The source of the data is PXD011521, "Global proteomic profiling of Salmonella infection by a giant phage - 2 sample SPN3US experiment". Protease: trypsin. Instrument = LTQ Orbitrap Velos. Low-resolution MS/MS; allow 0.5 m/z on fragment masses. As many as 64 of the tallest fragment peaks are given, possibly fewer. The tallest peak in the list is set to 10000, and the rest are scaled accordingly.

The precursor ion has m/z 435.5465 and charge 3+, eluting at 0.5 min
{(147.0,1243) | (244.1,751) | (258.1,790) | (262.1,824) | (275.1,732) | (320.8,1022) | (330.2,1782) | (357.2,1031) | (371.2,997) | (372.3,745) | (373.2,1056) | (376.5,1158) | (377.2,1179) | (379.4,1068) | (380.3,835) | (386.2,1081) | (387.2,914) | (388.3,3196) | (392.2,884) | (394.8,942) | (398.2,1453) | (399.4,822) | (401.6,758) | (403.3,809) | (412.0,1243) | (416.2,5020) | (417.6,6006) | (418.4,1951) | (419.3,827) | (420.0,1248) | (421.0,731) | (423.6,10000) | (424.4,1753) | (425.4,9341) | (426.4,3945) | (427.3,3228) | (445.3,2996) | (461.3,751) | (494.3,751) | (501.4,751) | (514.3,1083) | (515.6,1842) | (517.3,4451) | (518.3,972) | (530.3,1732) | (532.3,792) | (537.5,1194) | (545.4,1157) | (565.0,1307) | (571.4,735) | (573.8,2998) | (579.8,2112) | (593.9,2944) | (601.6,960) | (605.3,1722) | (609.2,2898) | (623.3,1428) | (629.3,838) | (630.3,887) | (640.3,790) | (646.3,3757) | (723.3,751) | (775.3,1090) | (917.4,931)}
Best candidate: ASSGLNEEEIQK - 99%
PTMs: none
Molecular formula: C53H89N15O23
Theoretical neutral mass: 1303.6256 Da
Precursor mass error: -6.0 ppm
Matched intensity: 32%
Backbone bonds with an ion: 7 of 11
Precursor neutral mass: 1303.618 Da
Fragment matches:
  416.2 b5+
  517.3 y4+
  646.3 y5+
  388.3 y3+
  573.8 y10++
  445.3 y7++
  579.8 b11++
  330.2 b7++
  530.3 b6+ or y9++
  398.2 b5-H2O+
  147.0 y1+
  775.3 y6+
  371.2 y3-NH3+
  518.3 y4+ isotope
  394.8 b8++
  917.4 b9+
  629.3 y5-NH3+
  258.1 y2-NH3+